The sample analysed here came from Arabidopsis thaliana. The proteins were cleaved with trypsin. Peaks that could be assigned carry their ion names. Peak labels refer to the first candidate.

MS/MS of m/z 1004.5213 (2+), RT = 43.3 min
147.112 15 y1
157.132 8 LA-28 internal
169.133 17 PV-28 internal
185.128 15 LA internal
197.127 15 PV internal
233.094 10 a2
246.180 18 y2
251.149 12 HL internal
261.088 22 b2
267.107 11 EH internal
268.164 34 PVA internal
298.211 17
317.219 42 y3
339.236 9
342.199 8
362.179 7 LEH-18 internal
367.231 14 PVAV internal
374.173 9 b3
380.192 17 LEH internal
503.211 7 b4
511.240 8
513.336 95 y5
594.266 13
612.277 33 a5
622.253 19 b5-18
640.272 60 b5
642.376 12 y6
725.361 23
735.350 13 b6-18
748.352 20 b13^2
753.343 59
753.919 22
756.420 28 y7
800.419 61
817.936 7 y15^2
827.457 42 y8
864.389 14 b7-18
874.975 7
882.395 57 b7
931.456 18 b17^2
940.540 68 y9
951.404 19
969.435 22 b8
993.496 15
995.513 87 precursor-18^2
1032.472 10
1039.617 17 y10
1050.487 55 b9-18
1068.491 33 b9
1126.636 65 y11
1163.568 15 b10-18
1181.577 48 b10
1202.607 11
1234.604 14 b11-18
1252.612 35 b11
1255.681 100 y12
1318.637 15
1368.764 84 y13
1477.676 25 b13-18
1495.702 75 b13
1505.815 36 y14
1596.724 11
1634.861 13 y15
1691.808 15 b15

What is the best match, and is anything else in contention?
1. EMLEHLESVLANEPVAVK | high